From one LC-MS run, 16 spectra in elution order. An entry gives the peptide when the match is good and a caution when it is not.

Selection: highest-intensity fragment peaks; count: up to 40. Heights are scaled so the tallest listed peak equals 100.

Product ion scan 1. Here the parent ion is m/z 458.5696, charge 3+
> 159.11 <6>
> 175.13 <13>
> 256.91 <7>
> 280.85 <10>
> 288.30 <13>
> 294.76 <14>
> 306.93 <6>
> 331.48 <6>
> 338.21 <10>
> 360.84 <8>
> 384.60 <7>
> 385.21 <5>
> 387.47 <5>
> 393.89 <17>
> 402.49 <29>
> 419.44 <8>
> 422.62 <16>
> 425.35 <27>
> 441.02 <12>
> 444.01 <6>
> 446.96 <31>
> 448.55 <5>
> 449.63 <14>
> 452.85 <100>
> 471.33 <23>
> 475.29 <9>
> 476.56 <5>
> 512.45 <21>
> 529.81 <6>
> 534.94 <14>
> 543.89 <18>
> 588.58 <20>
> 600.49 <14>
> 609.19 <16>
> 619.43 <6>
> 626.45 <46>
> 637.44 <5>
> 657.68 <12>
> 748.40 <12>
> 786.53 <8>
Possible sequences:
  (tmt)-TAWC(cam)NSHLR (confidence 99%)
Matched peaks:
  159.11 imm W
  175.13 y1
  256.91 y4++
  288.30 y2
  331.48 b1
  393.89 y6++
  402.49 b2
  425.35 y3
  452.85 precursor-H2O+++
  475.29 b6++
  512.45 y4
  534.94 b7-H2O++
  543.89 b7++
  588.58 b3
  600.49 b8++
  626.45 y5
  748.40 b4
  786.53 y6

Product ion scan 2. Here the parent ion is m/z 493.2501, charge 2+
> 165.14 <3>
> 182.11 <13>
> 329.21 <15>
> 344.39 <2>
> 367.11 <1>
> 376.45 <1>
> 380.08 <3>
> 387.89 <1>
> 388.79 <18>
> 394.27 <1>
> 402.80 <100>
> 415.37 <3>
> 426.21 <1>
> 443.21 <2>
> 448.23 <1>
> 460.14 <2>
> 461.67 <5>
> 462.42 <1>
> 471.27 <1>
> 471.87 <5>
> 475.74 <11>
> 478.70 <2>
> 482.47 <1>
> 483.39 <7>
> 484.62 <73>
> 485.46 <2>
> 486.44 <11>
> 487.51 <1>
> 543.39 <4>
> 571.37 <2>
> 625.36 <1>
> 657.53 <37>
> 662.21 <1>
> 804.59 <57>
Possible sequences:
  (tmt)-NAAGNFY (confidence 99%)
Matched peaks:
  165.14 y1-NH3
  182.11 y1
  329.21 y2
  415.37 b2
  443.21 y3
  483.39 y4-NH3
  484.62 precursor-H2O++
  486.44 b3
  487.51 b3 isotope
  543.39 b4
  657.53 b5
  804.59 b6

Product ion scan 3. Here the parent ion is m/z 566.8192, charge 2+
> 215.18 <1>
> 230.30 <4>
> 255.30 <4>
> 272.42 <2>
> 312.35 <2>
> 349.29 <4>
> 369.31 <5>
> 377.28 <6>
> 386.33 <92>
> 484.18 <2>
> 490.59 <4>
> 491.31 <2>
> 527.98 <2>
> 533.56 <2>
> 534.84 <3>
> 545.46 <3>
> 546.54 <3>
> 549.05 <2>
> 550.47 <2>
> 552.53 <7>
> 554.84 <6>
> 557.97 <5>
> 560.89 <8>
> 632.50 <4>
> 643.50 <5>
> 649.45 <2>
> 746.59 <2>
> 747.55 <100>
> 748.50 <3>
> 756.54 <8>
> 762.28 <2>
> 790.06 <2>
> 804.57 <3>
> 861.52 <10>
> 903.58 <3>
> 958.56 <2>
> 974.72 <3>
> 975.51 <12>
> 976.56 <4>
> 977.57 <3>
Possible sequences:
  (tmt)-FIAADGGPR (confidence 99%)
Matched peaks:
  255.30 y2-NH3
  349.29 a1
  369.31 y4-NH3
  377.28 b1
  386.33 y4
  557.97 precursor-H2O++
  632.50 b4
  643.50 y7
  747.55 b5
  748.50 b5 isotope
  756.54 y8
  804.57 b6
  861.52 b7

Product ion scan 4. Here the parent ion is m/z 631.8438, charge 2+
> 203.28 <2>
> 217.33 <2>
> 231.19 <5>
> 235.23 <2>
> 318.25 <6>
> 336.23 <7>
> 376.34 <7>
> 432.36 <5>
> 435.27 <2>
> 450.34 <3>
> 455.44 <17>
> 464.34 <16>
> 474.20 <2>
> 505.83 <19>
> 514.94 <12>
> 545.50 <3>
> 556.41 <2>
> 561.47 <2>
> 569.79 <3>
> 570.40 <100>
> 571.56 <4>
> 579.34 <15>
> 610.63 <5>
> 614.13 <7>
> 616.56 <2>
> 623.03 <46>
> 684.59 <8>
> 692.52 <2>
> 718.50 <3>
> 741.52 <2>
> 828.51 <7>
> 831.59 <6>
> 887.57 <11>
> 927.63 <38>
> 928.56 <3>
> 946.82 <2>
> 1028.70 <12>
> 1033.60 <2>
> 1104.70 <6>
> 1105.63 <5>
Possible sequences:
  (tmt)-VNQIGSVTES (confidence 99%)
Matched peaks:
  235.23 y2
  318.25 y3-H2O
  336.23 y3
  435.27 y4
  579.34 y6
  623.03 precursor-H2O++
  684.59 b4
  741.52 b5
  828.51 b6
  927.63 b7
  928.56 b7 isotope
  1028.70 b8

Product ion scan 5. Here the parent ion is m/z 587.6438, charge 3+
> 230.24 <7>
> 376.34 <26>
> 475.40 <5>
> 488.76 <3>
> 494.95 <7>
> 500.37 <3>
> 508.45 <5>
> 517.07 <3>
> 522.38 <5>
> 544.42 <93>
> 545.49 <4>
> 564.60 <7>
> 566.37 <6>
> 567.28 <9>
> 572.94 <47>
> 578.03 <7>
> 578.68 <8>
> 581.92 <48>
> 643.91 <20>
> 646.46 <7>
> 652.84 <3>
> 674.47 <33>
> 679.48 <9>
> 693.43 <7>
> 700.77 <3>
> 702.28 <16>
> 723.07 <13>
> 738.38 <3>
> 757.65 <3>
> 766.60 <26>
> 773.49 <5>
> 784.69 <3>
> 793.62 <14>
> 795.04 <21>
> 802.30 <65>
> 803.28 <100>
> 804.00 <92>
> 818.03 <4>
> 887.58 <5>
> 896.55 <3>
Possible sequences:
  (tmt)-SGNGEVTFENVK(tmt) with a sodium ion in place of a proton (+21.982 Da) (unlocalised) (confidence 90%)
Matched peaks:
  376.34 y1
  475.40 y2
  494.95 y6++
  544.42 y7++
  581.92 precursor-H2O+++
  643.91 b10++
  674.47 b5
  693.43 b11++
  723.07 y11++
  773.49 b6
  887.58 y5

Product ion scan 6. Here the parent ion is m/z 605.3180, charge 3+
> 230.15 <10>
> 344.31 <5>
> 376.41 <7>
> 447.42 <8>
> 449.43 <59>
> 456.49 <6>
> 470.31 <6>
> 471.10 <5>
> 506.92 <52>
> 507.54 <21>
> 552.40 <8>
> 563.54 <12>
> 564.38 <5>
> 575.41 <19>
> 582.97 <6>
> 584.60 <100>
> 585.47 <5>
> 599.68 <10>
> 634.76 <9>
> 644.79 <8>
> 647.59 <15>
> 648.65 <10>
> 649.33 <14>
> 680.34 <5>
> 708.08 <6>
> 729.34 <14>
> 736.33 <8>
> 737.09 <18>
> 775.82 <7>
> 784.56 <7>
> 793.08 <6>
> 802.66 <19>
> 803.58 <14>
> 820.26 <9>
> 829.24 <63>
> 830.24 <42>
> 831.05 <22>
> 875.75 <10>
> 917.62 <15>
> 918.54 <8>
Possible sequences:
  (tmt)-ILAC(cam)DDLDEAAK(tmt) and a sodium ion in place of a proton (+21.982 Da), position not fixed by the fragments (confidence 90%)
Matched peaks:
  376.41 y1
  447.42 y2
  456.49 b2
  470.31 b6++
  506.92 y7++
  575.41 b8-H2O++
  584.60 b8++
  599.68 precursor-H2O+++
  644.79 y9++
  647.59 y4
  784.56 b5-H2O
  802.66 b5
  875.75 y6

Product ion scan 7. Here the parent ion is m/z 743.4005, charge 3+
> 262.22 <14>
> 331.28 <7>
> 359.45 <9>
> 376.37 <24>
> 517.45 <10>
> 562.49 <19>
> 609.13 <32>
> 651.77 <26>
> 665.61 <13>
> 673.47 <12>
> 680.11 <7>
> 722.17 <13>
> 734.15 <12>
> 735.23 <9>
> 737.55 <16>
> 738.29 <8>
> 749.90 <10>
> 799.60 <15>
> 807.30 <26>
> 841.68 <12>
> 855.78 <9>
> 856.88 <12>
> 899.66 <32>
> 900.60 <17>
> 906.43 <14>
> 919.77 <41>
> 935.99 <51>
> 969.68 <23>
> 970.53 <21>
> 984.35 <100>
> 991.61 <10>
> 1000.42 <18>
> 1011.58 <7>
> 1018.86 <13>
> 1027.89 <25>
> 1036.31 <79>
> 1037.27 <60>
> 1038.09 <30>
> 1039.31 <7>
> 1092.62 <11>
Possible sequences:
  (tmt)-EASVGPAQPQLPAVLQESR with a sodium ion in place of a proton (+21.982 Da); the site is not settled (confidence 40%)
Matched peaks:
  262.22 y2
  331.28 a1
  359.45 b1
  673.47 b5
  737.55 precursor-H2O+++
  738.29 b13++
  807.30 y15++ or y7-NH3
  841.68 b7
  856.88 y16++
  899.66 b16-H2O++ or y17++
  935.99 y18++
  969.68 b8
  984.35 b17++
  1027.89 b18++

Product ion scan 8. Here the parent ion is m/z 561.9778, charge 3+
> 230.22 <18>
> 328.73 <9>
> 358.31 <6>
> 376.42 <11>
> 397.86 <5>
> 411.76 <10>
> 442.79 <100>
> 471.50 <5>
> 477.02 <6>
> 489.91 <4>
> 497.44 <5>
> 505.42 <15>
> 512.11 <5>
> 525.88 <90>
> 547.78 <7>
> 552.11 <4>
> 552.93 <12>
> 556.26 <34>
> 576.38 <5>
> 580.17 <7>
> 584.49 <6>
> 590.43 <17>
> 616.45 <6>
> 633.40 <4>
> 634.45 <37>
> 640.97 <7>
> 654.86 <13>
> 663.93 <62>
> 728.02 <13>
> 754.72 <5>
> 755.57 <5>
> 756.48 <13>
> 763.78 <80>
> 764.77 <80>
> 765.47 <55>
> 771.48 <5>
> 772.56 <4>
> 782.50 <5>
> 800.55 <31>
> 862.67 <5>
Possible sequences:
  (tmt)-QLLSELDEEK(tmt) with a sodium ion in place of a proton (+21.982 Da) (unlocalised) (confidence 90%)
Matched peaks:
  376.42 y1
  442.79 y5++
  471.50 b2
  505.42 y2
  525.88 b7++
  556.26 precursor-H2O+++
  584.49 b3
  590.43 b8++
  616.45 y3-H2O
  634.45 y3
  654.86 b9++
  663.93 y9++
  771.48 y4
  782.50 b5-H2O
  800.55 b5

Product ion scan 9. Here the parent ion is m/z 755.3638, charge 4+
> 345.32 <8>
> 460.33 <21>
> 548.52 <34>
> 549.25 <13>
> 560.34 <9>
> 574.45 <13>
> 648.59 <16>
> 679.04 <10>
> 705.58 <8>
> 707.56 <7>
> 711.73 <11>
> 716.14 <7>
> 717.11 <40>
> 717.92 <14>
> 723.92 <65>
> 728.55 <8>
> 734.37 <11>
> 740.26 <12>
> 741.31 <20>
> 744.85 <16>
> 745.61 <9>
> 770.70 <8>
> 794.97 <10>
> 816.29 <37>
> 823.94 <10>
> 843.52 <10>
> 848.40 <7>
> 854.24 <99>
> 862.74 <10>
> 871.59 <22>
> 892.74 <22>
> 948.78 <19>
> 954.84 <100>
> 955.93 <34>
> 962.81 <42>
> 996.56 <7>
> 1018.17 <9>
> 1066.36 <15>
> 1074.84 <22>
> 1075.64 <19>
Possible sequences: none found

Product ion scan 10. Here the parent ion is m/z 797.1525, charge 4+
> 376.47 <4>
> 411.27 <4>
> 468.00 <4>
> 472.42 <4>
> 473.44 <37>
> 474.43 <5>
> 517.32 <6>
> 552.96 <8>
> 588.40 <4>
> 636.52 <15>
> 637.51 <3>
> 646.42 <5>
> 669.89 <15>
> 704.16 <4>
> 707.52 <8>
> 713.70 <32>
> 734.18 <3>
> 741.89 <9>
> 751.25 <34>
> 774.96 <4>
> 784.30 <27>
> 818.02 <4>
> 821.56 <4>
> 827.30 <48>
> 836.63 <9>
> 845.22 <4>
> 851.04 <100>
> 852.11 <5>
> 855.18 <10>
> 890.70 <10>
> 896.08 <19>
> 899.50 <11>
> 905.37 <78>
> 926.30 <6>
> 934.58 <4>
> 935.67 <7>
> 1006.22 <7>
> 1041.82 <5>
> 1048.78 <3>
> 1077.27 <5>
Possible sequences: none found

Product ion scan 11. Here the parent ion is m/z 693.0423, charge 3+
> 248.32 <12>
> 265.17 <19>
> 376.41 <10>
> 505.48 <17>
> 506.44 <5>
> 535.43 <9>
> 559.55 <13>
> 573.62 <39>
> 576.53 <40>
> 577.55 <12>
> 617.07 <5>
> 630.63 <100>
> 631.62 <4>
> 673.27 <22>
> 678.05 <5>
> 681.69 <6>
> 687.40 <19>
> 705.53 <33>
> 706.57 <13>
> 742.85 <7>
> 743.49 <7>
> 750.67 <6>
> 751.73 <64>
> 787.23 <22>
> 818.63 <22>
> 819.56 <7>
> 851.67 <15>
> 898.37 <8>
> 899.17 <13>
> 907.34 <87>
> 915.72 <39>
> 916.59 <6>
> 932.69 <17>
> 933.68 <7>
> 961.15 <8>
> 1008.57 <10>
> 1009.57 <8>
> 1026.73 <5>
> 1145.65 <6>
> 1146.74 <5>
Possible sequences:
  (tmt)-ELWQSIHNLEAEK(tmt), carrying a sodium ion in place of a proton (+21.982 Da) at an undetermined site (confidence 90%)
Matched peaks:
  376.41 y1
  505.48 y2
  506.44 y2 isotope
  535.43 y7++
  559.55 y3-NH3
  573.62 b7++
  576.53 y3
  577.55 y3 isotope
  630.63 b8++
  678.05 b9-H2O++
  705.53 y4
  706.57 y4 isotope
  751.73 b10++
  787.23 b11++
  818.63 y5
  819.56 y5 isotope
  851.67 b12++
  932.69 y6
  933.68 y6 isotope
  1008.57 b6
  1009.57 b6 isotope
  1145.65 b7
  1146.74 b7 isotope

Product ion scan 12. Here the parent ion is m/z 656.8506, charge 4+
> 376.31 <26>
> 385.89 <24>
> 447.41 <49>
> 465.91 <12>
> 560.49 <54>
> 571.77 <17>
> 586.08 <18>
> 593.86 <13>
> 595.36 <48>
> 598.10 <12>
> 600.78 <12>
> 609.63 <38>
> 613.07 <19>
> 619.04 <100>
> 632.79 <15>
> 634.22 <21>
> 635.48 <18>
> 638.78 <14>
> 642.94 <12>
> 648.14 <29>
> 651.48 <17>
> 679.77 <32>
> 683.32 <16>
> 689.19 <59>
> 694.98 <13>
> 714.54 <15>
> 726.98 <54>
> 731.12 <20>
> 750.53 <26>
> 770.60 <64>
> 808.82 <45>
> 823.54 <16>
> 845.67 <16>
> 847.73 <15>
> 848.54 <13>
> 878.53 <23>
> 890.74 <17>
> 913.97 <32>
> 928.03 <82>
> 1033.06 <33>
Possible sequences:
  (tmt)-VAAENMYGVGEPVQAAPIIAK(tmt), carrying a calcium ion in place of two protons (+37.947 Da) at an undetermined site (confidence 90%)
Matched peaks:
  376.31 y1
  385.89 y5++
  447.41 y2
  560.49 y3
  619.04 y10++
  694.98 b11++
  714.54 b5
  731.12 y12++
  770.60 y5
  808.82 y14++
  823.54 y6-H2O
  845.67 b6
  890.74 y15++
  928.03 b16++
  1033.06 b18++

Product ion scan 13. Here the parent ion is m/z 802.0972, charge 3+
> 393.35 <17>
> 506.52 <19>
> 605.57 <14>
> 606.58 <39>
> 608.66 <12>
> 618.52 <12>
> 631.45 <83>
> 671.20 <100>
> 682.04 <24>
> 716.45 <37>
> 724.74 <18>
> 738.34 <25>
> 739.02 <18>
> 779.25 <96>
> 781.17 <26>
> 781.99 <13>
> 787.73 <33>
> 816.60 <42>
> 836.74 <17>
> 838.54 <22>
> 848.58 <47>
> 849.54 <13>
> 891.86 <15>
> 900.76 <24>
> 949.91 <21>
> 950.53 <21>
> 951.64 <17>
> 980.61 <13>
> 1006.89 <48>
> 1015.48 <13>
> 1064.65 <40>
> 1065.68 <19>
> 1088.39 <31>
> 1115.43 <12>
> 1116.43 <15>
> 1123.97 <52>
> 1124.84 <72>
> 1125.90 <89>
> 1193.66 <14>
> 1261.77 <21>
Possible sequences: unknown

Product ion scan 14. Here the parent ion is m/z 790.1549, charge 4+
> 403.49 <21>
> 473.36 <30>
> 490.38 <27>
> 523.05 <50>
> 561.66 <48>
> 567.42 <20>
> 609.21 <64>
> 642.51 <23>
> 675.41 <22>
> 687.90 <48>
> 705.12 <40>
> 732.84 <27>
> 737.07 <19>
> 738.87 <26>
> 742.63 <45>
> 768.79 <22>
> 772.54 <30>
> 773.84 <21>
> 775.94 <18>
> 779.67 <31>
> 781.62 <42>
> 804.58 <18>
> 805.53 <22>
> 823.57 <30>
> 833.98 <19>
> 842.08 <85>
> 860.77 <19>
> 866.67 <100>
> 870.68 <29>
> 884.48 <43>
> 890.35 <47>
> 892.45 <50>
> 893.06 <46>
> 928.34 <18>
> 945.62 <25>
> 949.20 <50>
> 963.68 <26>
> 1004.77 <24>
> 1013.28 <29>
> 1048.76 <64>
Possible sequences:
  (tmt)-AVEIYASVAQLTPVDSEALENEANK(tmt) plus a calcium ion in place of two protons (+37.947 Da), site not determined (confidence 40%)
Matched peaks:
  490.38 y2
  561.66 y3
  642.51 b4
  738.87 b12++
  804.58 y5
  805.53 b5
  842.08 y13++
  892.45 y14++
  945.62 b7-H2O
  949.20 y15++
  963.68 b7
  1013.28 y16++
  1048.76 y17++

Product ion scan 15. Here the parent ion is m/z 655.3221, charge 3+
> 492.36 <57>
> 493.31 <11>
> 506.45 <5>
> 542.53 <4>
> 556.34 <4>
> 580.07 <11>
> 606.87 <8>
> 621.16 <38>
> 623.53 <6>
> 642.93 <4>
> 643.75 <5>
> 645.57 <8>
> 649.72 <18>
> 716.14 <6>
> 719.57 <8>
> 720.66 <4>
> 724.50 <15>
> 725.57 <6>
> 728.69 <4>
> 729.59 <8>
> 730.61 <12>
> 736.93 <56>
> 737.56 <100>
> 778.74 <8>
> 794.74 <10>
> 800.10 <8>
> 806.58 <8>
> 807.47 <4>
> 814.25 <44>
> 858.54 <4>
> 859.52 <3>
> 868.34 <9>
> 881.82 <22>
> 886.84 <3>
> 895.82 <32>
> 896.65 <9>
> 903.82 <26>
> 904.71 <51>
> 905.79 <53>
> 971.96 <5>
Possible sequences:
  (tmt)-FDLNSPWEAFPAYR + a sodium ion in place of a proton (+21.982 Da) (site open) (confidence 90%)
Matched peaks:
  492.36 b2
  493.31 b2 isotope
  506.45 y4
  580.07 y9++
  621.16 b8++
  623.53 y10++
  649.72 precursor-H2O+++
  719.57 b4
  720.66 b4 isotope
  724.50 y6
  725.57 y6 isotope
  736.93 y12++
  794.74 y13++
  806.58 b5
  807.47 b5 isotope
  814.25 b12++
  858.54 y7-NH3
  895.82 b13++

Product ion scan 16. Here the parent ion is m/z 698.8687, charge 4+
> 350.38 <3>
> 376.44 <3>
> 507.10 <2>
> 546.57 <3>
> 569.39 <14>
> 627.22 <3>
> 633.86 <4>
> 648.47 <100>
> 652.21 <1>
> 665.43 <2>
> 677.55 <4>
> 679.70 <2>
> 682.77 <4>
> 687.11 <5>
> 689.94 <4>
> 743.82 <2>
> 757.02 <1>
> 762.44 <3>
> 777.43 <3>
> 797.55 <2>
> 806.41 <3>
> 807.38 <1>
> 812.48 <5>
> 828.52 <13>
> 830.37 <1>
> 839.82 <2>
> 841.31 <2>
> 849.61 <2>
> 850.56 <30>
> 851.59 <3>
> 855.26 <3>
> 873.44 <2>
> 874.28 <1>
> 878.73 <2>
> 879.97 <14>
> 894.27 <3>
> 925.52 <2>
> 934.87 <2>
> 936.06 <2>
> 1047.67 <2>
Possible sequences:
  (tmt)-FSIASDYRLEEDVLPEMGIK(tmt) with a sodium ion in place of a proton (+21.982 Da); the site is not settled (confidence 90%)
Matched peaks:
  376.44 y1
  546.57 y3
  569.39 y8++
  648.47 b4
  677.55 y4
  812.48 y12++
  828.52 y5
  850.56 b6
  851.59 b6 isotope

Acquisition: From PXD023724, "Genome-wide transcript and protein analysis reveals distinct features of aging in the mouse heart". The sample was taken from Mus musculus. The sample: strain: Diversity Outbred; material: heart; mixed in run: 10 mice of ages 6, 12 and 18 months, both sexes. Proteins were subjected to digestion with trypsin. MS instrument: Orbitrap Fusion | fragmentation: CID. Fragment masses are of low resolution, good to about 0.5 m/z.